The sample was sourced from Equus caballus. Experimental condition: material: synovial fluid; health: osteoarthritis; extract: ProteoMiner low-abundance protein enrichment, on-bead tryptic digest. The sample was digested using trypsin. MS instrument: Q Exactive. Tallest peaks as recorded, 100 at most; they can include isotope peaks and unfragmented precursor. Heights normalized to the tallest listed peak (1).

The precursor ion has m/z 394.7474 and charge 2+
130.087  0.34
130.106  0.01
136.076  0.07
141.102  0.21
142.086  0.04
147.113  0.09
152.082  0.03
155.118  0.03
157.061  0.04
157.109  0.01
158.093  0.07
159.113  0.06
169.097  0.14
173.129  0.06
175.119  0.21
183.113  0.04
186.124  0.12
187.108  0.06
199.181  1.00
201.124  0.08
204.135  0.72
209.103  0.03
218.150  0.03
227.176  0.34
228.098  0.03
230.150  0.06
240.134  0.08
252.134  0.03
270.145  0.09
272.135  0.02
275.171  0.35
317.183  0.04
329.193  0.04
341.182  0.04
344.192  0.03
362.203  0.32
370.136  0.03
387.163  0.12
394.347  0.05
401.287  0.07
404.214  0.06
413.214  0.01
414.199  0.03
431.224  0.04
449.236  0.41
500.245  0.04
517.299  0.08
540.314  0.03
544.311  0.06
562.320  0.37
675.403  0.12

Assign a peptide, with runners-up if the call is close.
LLLSSGAK
Estimated probability: 0.99

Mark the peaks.
mz,ion
199.181,a2
449.236,y5
562.320,y6
275.171,y3
227.176,b2
130.087,y1-NH3
362.203,y4
675.403,y7
147.113,y1
201.124,y2-NH3
544.311,y6-H2O
431.224,y5-H2O
344.192,y4-H2O
218.150,y2

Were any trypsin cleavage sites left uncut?
Count: 0.

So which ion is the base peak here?
Assignment for m/z 199.181: a2, i.e. the first 2 residues (LL), charge 1+, minus CO.

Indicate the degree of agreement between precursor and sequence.
By calculation the m/z is 394.7475, which means an error of -0.1 ppm.